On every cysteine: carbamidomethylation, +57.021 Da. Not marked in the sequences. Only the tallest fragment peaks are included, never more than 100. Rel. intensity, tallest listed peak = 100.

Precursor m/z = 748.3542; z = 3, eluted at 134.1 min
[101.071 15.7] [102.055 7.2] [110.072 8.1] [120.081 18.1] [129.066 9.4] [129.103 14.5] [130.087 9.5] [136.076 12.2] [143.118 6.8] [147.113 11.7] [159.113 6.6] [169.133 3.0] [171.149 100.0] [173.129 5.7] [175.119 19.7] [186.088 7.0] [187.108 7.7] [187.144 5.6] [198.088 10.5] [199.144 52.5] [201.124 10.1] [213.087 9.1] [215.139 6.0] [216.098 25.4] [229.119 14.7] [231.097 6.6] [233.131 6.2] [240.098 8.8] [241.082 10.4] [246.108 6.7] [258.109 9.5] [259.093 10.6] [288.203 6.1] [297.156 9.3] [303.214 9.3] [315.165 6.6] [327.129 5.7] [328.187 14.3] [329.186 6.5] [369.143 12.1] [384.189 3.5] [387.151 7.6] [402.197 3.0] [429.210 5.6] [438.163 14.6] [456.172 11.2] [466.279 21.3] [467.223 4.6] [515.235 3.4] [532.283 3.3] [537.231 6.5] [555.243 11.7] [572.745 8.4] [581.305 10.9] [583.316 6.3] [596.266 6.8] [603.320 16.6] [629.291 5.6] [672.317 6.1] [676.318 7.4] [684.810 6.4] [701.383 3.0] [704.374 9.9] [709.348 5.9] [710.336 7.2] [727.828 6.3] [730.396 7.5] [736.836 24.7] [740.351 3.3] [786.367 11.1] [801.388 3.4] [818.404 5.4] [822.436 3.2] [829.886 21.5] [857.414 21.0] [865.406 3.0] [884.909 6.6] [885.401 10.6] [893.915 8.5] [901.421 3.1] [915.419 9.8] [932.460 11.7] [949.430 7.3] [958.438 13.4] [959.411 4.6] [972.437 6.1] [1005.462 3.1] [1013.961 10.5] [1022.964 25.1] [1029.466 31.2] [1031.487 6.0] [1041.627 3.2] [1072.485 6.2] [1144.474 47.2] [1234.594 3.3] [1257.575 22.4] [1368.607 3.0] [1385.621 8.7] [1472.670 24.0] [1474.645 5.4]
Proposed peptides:
#1 VVEEQSVSQIDGDFEDYKR: 99%
Molecular formula: C96H147N25O37; Error: +0.8 ppm; Explained intensity: 67%; Bonds covered: 17 of 18; Precursor neutral mass: 2242.041 Da; Residues the ladder does not order: F14-E15
Peak identities: 175.119 [y1]; 303.214 [y2]; 466.279 [y3]; 581.305 [y4]; 857.414 [y6]; 429.210 [y6^2]; 972.437 [y7]; 1029.466 [y8]; 515.235 [y8^2]; 572.745 [y9^2]; 1257.575 [y10]; 629.291 [y10^2]; 1385.621 [y11]; 1472.670 [y12]; 736.836 [y12^2]; 786.367 [y13^2]; 829.886 [y14^2]; 893.915 [y15^2]; 958.438 [y16^2]; 1022.964 [y17^2]; 1072.485 [y18^2]; 199.144 [b2]; 328.187 [b3]; 672.317 [b6]; 684.810 [y11-NH3^2]; 727.828 [y12-H2O^2]; 884.909 [y15-H2O^2]; 885.401 [y15-NH3^2]; 949.430 [y16-H2O^2]; 1013.961 [y17-H2O^2]; 171.149 [a2]; 159.113 [internal SV-CO]; 187.108 [internal SV]; 198.088 [internal QS-H2O]; 201.124 [internal VE-CO]; 216.098 [internal QS]; 229.119 [internal VE]; 231.097 [internal EE-CO]; 240.098 [internal EQ-H2O]; 241.082 [internal EE-H2O]; 258.109 [internal EQ]; 259.093 [internal EE]; 297.156 [internal QSV-H2O]; 315.165 [internal QSV]; 369.143 [internal EEQ-H2O]; 387.151 [internal EEQ]; 402.197 [internal QSVS]; 101.071 [immonium Q]; 102.055 [immonium E]; 120.081 [immonium F]; 136.076 [immonium Y]

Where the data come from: Sample from Homo sapiens. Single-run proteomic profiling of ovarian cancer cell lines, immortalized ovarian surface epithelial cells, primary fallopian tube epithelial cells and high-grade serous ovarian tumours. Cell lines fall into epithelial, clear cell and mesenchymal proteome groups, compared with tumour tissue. Sample details: material: cell line; strain: OVISE. Fragmented using HCD.